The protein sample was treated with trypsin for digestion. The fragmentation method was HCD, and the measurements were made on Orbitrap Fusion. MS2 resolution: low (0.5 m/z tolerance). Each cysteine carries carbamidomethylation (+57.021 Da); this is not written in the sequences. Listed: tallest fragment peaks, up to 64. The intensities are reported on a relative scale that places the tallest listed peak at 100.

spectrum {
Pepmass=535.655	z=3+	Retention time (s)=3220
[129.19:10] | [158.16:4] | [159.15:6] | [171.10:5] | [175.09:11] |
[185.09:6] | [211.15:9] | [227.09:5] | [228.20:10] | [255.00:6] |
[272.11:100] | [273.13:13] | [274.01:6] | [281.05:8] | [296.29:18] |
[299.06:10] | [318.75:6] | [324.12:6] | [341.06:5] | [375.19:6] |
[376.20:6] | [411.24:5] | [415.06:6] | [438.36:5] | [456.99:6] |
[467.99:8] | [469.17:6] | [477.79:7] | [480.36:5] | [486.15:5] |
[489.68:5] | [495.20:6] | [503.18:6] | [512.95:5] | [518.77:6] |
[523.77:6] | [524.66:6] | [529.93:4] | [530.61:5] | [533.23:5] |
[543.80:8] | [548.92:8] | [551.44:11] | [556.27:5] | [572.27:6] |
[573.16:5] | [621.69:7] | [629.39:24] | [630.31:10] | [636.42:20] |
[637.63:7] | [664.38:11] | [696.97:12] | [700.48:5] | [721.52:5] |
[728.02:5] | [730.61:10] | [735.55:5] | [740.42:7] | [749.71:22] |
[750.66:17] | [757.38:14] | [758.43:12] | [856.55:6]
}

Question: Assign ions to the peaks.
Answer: 175.09 -> y1 +R | 272.11 -> y2 +P | 572.27 -> y5 +AND | 629.39 -> y6 +G | 757.38 -> y7 +Q | 856.55 -> y8 +V | 636.42 -> b6 | 318.75 -> b6++ | 296.29 -> b3-NH3 | 543.80 -> b11-H2O++ | 630.31 -> y6 M+1

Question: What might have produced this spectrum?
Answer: IKAPLLIVQGANDPR
ID confidence: almost certain